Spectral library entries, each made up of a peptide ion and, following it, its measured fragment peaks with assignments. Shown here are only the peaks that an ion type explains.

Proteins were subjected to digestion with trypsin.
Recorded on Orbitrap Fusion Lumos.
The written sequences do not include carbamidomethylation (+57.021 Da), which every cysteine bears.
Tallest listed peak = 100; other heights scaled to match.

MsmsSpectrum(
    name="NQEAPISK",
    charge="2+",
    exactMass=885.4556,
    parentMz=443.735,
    peak_list=[
    (755.395, 13, "y7-17"),
    (754.404, 23, "y7-18"),
    (644.361, 46, "y6"),
    (626.347, 30, "y6-18"),
    (515.317, 88, "y5"),
    (497.311, 9, "y5-18"),
    (426.265, 6, "y4-18"),
    (372.151, 9, "b3"),
    (355.124, 5, "b3-17"),
    (347.228, 15, "y3"),
    (298.176, 16, "PIS internal"),
    (298.138, 12, "EAP internal"),
    (280.165, 6, "PIS-18 internal"),
    (280.129, 6, "EAP-18 internal"),
    (243.108, 24, "b2"),
    (234.144, 100, "y2"),
    (226.082, 32, "b2-17"),
    (222.644, 7, "y4^2"),
    (216.134, 21, "y2-18"),
    (211.143, 12, "PI internal"),
    (201.087, 7, "EA internal"),
    (183.149, 27, "PI-28 internal"),
    (169.097, 6, "AP internal"),
    (147.112, 48, "y1"),
    (141.102, 5, "AP-28 internal"),
    (130.086, 17, "y1-17"),
    (129.102, 42, "y1-18"),
    (102.054, 4, "imm(E)")
]
)
Estimated probability: 99%

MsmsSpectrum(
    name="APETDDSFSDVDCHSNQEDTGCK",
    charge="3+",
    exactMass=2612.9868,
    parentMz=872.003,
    peak_list=[
    (2316.857, 34, "y20"),
    (1985.752, 40, "y17"),
    (1898.729, 20, "y16"),
    (1450.523, 20, "y12"),
    (1335.495, 16, "y11"),
    (1175.473, 37, "y10"),
    (1038.413, 85, "y9"),
    (951.384, 40, "y8"),
    (876.330, 25, "y15^2"),
    (837.328, 8, "y7"),
    (775.295, 20, "y13^2"),
    (709.282, 19, "y6"),
    (668.250, 16, "y11^2"),
    (588.243, 14, "y10^2"),
    (580.237, 26, "y5"),
    (558.205, 20, "PETDD internal"),
    (465.211, 100, "y4"),
    (443.175, 23, "PETD internal"),
    (437.168, 10, "DSFS internal"),
    (364.164, 40, "y3"),
    (328.149, 24, "PET internal"),
    (318.092, 13, "DDS internal"),
    (307.142, 34, "y2"),
    (300.081, 12, "DDS-18 internal"),
    (298.138, 26, "b3"),
    (298.097, 17, "CH internal"),
    (289.129, 8, "y2-18"),
    (280.128, 10, "b3-18"),
    (227.102, 87, "PE internal"),
    (225.098, 7, "HS internal"),
    (199.108, 58, "PE-28 internal"),
    (169.097, 50, "b2"),
    (147.112, 28, "y1"),
    (141.102, 74, "a2"),
    (133.042, 21, "imm(C(cam))"),
    (130.085, 12, "y1-17"),
    (129.102, 20, "y1-18"),
    (120.080, 20, "imm(F)"),
    (110.071, 30, "imm(H)"),
    (102.054, 12, "imm(E)")
]
)
Estimated probability: 99%

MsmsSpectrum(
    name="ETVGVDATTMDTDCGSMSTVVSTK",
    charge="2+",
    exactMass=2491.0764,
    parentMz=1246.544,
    peak_list=[
    (1820.775, 12, "y17"),
    (1719.709, 25, "y16"),
    (1618.671, 28, "y15"),
    (1487.630, 37, "y14"),
    (1372.607, 32, "y13"),
    (1271.565, 21, "y12"),
    (1156.534, 27, "y11"),
    (996.504, 31, "y10"),
    (939.482, 16, "y9"),
    (852.452, 29, "y8"),
    (721.410, 53, "y7"),
    (654.309, 19, "b7-18"),
    (634.378, 33, "y6"),
    (583.271, 18, "b6-18"),
    (533.329, 33, "y5"),
    (486.255, 9, "b5"),
    (468.245, 32, "b5-18"),
    (458.261, 9, "a5"),
    (449.171, 7, "TTMD internal"),
    (434.260, 76, "y4"),
    (387.185, 40, "b4"),
    (369.175, 80, "b4-18"),
    (348.124, 8, "TMD internal"),
    (343.161, 16, "GVDA internal"),
    (335.192, 100, "y3"),
    (312.154, 50, "b3-18"),
    (288.118, 12, "DAT internal"),
    (272.124, 34, "GVD internal"),
    (270.108, 12, "DAT-18 internal"),
    (258.144, 11, "TVG internal"),
    (248.159, 21, "y2"),
    (231.097, 21, "b2"),
    (213.086, 37, "b2-18"),
    (203.102, 10, "a2"),
    (201.124, 11, "TV internal"),
    (187.071, 8, "DA internal"),
    (173.128, 7, "TV-28 internal"),
    (157.096, 16, "VG internal"),
    (147.113, 20, "y1"),
    (130.086, 10, "y1-17"),
    (129.102, 31, "y1-18")
]
)
Estimated probability: 99%